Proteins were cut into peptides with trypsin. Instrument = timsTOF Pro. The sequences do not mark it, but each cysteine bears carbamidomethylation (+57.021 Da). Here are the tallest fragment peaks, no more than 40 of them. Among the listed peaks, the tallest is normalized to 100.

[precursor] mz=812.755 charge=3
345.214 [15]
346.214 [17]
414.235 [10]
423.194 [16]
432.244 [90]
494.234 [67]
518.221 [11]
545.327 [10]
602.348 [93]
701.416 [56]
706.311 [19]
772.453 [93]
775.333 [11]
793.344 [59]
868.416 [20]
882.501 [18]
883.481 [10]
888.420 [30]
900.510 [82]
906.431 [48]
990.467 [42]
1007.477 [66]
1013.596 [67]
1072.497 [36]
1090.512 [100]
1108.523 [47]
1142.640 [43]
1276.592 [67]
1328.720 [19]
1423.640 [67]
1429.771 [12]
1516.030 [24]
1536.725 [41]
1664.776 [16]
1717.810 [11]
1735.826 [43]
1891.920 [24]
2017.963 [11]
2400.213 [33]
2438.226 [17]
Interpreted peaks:
345.214: y(3) +PTK
432.244: y(4) +S
545.327: y(5) +I
602.348: y(6) +G
701.416: y(7) +V
772.453: y(8) +A
900.510: y(9) +Q
1013.596: y(10) +I
1142.640: y(11) +E
1328.720: y(12) +W
1429.771: y(13) +T
423.194: b(4)
494.234: b(5) +A
706.311: b(7) +PD
793.344: b(8) +S
906.431: b(9) +I
1007.477: b(10) +T
1108.523: b(11) +T
1423.640: b(13) +WE
1536.725: b(14) +I
1664.776: b(15) +Q
1735.826: b(16) +A
868.416: b(16)(2+)
1891.920: b(18) +VG
414.235: y(4)-18
882.501: y(9)-18
883.481: y(9)-17
775.333: b(8)-18
888.420: b(9)-18
1090.512: b(11)-18
1276.592: b(12)-18
1717.810: b(16)-18
518.221: int(TTWE)
Top candidate: HDAVAPDSITTWEIQAVGISPTK
ID confidence: 99%
PTMs: none
Monoisotopic mass: 2435.2333 Da
Matched intensity: 88%
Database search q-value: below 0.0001
Residues the ladder does not order: H1-V4, P6-D7, P21-K23